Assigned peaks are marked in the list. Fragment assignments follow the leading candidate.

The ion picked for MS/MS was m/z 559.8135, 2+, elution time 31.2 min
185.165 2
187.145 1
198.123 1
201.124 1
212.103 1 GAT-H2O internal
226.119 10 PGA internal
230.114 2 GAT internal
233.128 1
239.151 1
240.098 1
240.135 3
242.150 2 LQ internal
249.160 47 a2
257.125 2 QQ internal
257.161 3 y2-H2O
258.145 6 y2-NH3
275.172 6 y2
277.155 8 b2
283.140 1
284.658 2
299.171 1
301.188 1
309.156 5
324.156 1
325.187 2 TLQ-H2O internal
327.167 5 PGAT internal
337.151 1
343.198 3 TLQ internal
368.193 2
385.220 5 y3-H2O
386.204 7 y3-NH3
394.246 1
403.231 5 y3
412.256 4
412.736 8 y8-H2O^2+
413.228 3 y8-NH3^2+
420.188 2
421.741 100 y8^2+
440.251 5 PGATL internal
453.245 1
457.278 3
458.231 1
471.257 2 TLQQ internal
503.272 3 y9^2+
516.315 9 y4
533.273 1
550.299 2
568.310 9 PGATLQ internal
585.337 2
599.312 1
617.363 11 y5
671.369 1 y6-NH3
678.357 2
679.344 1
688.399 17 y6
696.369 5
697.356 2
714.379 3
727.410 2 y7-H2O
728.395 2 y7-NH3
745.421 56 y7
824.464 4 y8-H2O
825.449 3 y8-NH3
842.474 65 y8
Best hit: LYPGATLQQK
Est. probability: 0.99
Bond coverage: 8 of 9 | Protein match: Multidrug resistance protein, AcrA/AcrE family (CT1288, Q8KCW9) | Species: Chlorobaculum tepidum | Precursor neutral mass: 1117.612 Da

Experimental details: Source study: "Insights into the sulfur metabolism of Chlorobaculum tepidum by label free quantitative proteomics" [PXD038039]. The sample derives from Chlorobaculum tepidum TLS. Experimental condition: material: extracellular sulfur globules; time: 40 hours post incubation. The digestion used trypsin. Fragmentation mode: HCD.